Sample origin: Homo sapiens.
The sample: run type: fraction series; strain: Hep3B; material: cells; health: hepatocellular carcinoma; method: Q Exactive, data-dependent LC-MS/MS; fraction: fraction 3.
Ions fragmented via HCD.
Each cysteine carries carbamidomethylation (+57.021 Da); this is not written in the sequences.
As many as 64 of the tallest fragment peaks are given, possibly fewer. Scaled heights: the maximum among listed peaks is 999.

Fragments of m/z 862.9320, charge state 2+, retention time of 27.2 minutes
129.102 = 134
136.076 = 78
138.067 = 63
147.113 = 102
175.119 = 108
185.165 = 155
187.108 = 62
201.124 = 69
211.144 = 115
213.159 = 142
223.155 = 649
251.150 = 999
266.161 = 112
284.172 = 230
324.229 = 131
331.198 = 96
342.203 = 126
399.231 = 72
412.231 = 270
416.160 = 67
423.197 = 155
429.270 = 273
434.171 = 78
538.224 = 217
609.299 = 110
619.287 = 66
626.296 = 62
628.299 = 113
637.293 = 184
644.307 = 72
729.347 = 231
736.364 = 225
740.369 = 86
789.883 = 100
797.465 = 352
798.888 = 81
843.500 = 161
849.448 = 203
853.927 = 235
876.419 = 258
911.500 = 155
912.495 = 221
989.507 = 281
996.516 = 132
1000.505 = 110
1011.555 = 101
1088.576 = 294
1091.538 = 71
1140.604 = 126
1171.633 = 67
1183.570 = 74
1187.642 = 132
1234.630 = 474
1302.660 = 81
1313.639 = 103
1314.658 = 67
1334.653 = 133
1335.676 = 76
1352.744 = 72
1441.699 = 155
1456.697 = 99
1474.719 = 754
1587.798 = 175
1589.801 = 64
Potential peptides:
1) HLGDDVVLFTTDGAHK	very high, 99%
Modified residues: none
Molecular formula: C76H117N21O25
Mass error: -2.0 ppm
Explained intensity: 64%
From protein: Beta-galactosidase (GLB1, P16278)
Location: 210-225
Neutral mass: 1723.849 Da
Annotation:
* 129.10 = y1-H2O
* 147.11 = y1
* 185.17 = int. VL-CO
* 213.16 = int. VL
* 223.16 = a2
* 251.15 = b2
* 266.16 = y2-H2O
* 284.17 = y2
* 412.23 = y4
* 423.20 = b4
* 538.22 = b5
* 609.30 = a6
* 619.29 = b6-H2O
* 628.30 = y6
* 637.29 = b6
* 729.35 = y7
* 736.36 = b7
* 789.88 = b15^2
* 849.45 = b8
* 853.93 = p-H2O^2
* 876.42 = y8
* 989.51 = y9
* 996.52 = b9
* 1088.58 = y10
* 1187.64 = y11
* 1302.66 = y12
* 1313.64 = b12
* 1441.70 = b14
* 1456.70 = y14-H2O
* 1474.72 = y14
* 1587.80 = y15